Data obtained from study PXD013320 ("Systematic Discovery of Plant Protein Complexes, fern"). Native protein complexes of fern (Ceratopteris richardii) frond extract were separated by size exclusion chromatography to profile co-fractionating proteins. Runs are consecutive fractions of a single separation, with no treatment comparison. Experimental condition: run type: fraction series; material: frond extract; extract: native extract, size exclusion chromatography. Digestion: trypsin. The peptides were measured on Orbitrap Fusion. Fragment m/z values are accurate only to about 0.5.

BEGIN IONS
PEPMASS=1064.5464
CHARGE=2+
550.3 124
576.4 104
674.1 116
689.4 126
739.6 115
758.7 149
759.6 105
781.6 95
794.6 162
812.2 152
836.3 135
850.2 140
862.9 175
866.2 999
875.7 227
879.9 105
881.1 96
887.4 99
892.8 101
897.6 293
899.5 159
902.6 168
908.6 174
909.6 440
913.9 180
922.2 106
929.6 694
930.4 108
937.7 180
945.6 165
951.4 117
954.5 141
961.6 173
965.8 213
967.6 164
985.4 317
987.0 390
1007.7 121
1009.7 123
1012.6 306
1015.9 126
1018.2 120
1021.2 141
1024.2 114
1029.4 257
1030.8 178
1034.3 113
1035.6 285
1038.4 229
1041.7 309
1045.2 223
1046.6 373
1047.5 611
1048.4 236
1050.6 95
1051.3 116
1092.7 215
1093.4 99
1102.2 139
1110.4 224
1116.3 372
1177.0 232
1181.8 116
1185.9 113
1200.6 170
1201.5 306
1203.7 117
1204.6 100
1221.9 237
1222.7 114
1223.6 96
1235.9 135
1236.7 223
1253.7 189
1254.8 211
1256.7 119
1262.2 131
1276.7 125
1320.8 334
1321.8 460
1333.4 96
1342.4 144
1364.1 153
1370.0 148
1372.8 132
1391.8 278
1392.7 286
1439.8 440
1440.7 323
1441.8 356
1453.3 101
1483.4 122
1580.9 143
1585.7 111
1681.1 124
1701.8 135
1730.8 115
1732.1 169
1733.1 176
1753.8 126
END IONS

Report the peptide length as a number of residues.
Residue count: 19.

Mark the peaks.
929.6 is y(9)+, 1092.7 is y(10)+ +Y, 1320.8 is y(12)+ +VE, 1391.8 is y(13)+ +A, 866.2 is y(16)++ +PLE, 909.6 is y(17)++ +S, 1256.7 is b(11)+, 1753.8 is b(16)+, 930.4 is y(9)+ M+1, 1392.7 is y(13)+ M+1

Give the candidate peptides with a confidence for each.
1) FYSPLEAVEYGIIDGVIDK: firm

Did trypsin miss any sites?
Count: 0.

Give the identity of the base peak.
The signal at m/z 866.2 is annotated y(16)++: the last 16 residues (PLEAVEYGIIDGVIDK), charge 2+.

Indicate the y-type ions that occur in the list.
y9, y10, y12, y13, y16 and y17.

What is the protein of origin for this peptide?
ATP-dependent Clp protease proteolytic subunit (KP509_32G040700, A0A8T2QSP6), residues 245 to 263.